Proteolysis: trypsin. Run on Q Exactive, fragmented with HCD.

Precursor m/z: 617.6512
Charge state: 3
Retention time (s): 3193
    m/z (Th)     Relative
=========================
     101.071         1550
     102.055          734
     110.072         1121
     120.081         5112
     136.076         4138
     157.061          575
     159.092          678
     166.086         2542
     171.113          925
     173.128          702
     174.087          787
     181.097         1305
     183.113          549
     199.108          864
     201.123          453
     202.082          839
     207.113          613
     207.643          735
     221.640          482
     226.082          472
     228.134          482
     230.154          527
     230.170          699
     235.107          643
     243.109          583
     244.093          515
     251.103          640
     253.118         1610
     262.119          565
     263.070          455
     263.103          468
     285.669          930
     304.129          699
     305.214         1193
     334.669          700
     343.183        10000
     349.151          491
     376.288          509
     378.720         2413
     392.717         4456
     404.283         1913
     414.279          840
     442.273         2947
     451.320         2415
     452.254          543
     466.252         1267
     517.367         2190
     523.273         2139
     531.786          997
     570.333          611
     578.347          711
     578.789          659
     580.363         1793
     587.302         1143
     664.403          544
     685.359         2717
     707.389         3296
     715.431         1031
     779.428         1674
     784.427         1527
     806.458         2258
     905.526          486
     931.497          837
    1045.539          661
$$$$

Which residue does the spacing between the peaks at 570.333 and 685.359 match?
gap=115.026; residue=aspartate (D); residue mass=115.027

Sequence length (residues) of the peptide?
13 residues in total.

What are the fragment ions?
166.086	y1
253.118	y2
442.273	b1
221.640	b1^2
570.333	b2
285.669	b2^2
685.359	b3
343.183	b3^2
784.427	b4
392.717	b4^2
931.497	b5
466.252	b5^2
1045.539	b6
523.273	b6^2
587.302	b7^2
235.107	y2-18
349.151	y3-18
334.669	b3-17^2
578.789	b7-17^2
414.279	a1
171.113	internal PT-28
174.087	internal NS-28
181.097	internal PT-18
199.108	internal PT
202.082	internal NS
228.134	internal LN
243.109	internal NQ
244.093	internal QD
262.119	internal FN
101.071	immonium Q
110.072	immonium H
120.081	immonium F
305.214	cleaved tag

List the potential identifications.
1. [TMTpro]-HQDVFNQPTLNSF, 0.99